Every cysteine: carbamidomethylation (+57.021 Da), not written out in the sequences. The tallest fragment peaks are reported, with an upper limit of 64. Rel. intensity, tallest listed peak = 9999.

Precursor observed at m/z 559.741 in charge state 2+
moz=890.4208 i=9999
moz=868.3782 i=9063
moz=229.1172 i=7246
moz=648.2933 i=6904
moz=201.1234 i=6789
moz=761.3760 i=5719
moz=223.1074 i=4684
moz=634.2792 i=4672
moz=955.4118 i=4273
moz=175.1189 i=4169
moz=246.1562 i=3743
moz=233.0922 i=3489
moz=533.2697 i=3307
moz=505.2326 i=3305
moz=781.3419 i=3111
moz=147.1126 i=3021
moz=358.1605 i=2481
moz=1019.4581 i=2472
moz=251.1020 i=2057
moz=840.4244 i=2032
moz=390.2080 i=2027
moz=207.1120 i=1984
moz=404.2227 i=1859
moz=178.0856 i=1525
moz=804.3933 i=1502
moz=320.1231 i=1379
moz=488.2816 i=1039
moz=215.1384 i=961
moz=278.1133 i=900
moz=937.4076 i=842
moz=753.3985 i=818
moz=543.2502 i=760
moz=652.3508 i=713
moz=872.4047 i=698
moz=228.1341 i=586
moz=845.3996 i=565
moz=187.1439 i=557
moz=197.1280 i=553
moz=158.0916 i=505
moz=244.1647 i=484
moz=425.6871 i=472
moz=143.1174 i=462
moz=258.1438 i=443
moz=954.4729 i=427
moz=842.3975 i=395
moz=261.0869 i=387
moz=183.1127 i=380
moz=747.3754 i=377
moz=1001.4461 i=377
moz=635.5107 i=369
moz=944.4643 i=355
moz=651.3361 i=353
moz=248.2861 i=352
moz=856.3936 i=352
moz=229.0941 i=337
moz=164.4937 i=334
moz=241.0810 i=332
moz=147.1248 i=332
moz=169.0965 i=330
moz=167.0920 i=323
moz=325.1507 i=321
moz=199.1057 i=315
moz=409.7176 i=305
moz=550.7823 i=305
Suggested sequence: YSSFEDQSR, probability 0.99
PTMs: none
Explained intensity: 36%
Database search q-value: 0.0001
Neutral mass: 1117.467 Da
Annotated peaks: 158.0916: y1-NH3, 175.1189: y1, 223.1074: a2, 233.0922: b2-H2O, 251.1020: b2, 320.1231: b3-H2O, 390.2080: y3, 425.6871: y7-H2O++, 505.2326: y4, 634.2792: y5, 781.3419: y6, 868.3782: y7, 937.4076: y8-H2O, 955.4118: y8

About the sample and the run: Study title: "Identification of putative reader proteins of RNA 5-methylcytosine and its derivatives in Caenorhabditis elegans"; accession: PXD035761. This sample is of Caenorhabditis elegans origin. RNA pulldown study to find proteins that read 5-methylcytosine (m5C) and its oxidised derivatives (hm5C, hm5Cm, f5C) in C. elegans. Biotinylated RNA baits carrying modified cytosines in single-strand, double-strand and loop contexts were incubated with whole-worm lysates from gravid adults, with beads-only and unmodified-C baits as controls, in biological triplicate. Conditions of this sample: material: whole worm lysate, RNA bait pulldown; time: gravid adult; medium: NGM plates with E. coli HB101. The proteins were cleaved with trypsin. Mass spectrometer used: Q Exactive. Fragment peaks have been charge-reduced to 1+ wherever their charge could be determined.